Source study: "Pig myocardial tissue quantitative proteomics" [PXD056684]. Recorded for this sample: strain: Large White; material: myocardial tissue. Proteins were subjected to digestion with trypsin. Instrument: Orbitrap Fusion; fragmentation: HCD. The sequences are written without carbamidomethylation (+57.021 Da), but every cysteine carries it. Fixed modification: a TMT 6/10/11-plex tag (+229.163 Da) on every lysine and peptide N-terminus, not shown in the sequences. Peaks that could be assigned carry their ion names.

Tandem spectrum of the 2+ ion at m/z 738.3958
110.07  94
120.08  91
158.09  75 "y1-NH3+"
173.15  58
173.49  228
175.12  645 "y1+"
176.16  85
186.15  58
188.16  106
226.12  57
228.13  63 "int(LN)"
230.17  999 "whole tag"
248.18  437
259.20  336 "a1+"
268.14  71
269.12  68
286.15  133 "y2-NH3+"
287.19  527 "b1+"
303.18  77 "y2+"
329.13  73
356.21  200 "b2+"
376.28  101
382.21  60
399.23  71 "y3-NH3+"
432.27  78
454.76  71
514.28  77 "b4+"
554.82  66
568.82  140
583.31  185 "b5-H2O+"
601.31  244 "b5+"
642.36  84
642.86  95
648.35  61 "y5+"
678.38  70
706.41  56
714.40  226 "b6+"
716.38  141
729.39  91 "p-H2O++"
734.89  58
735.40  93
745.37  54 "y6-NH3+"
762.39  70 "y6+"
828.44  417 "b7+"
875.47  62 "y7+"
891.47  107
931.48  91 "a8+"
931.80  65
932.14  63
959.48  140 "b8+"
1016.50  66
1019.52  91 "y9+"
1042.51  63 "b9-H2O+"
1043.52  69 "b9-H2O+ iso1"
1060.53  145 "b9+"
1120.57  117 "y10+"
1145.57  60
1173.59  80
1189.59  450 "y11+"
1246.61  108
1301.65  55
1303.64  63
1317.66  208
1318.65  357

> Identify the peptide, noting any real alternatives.
1. GS(-h2o)TGSLNMTLQR (prob. 0.90)

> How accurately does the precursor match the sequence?
The calculated m/z equals 738.3955; accordingly, the error equals +0.4 ppm.

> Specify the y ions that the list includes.
y1, y2, y5, y6, y7, y9, y10 and y11.

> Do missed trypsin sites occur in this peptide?
Missed sites: 0.